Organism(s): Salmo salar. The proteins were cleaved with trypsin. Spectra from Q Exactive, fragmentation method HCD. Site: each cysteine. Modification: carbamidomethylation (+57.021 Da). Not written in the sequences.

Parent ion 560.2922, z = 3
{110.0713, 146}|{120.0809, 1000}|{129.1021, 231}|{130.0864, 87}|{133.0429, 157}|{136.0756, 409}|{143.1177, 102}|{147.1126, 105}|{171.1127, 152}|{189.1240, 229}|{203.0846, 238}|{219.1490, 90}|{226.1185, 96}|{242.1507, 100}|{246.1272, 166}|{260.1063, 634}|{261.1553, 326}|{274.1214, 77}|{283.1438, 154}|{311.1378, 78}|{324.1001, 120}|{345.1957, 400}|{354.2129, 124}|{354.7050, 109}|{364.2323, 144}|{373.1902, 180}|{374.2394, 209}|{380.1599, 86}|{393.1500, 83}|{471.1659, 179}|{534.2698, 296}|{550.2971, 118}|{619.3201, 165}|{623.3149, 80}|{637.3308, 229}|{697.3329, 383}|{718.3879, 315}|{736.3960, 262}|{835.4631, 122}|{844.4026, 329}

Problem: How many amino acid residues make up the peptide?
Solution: 14 residues long.

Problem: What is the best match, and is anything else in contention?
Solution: {"ILHGESVVFYCLNK": "firm"}

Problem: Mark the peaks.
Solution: 110.07 imm. H | 120.08 imm. F | 129.10 y1-H2O | 130.09 y1-NH3 | 133.04 imm. C(cam) | 136.08 imm. Y | 147.11 y1 | 246.13 CL-CO internal | 261.16 y2 | 274.12 CL internal | 283.14 FY-CO internal | 311.14 FY internal | 324.10 YC internal | 364.23 b3 | 374.24 y3 | 471.17 FYC internal | 534.27 y4 | 550.30 b5 | 619.32 b6-H2O | 637.33 b6 | 697.33 y5 | 718.39 b7-H2O | 736.40 b7 | 835.46 b8 | 844.40 y6

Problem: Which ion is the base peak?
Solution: m/z 120.0809: imm. F, the immonium ion of phenylalanine.